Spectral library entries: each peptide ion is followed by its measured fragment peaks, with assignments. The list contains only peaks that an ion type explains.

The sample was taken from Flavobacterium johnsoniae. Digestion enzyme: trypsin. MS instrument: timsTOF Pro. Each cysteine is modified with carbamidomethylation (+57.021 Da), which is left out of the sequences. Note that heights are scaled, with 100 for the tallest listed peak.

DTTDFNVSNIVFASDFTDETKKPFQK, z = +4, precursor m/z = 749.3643
414.234 3 internal-VSNI
433.153 8 b4+
519.292 10 y4+
562.211 6 b5-H2O+
580.223 8 b5+
596.965 3 y15+++
694.267 10 b6+
775.485 3 y6+
785.892 18 y13++
793.336 17 b7+
812.410 5 y14-H2O++
862.353 3 b8-H2O+
976.394 10 b9-H2O+
994.411 11 b9+
1005.573 3 y8+
1089.483 6 b10-H2O+
1092.549 5 y19-H2O++
1107.496 22 b10+
1221.648 3 y10+
1483.741 10 y12+
1641.804 30 y14+
1770.863 13 y15-H2O+
1788.885 100 y15+
1870.933 3 y16-NH3+
1887.947 69 y16+
2001.046 11 y17+
2115.083 14 y18+
2202.120 20 y19+
2659.305 4 y23-H2O+
2677.299 3 y23+
How sure: very strong

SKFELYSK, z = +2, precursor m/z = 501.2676
238.116 5 b4-NH3++
345.191 4 b3-H2O+
363.204 7 b3+
390.204 9 internal-FEL
397.206 9 y3+
405.214 10 internal-KFE
457.753 12 y7++
510.290 11 y4+
553.267 6 internal-FELY
639.337 32 y5+
751.365 7 b6-NH3+
786.400 100 y6+
1001.523 54 precursor+
How sure: very strong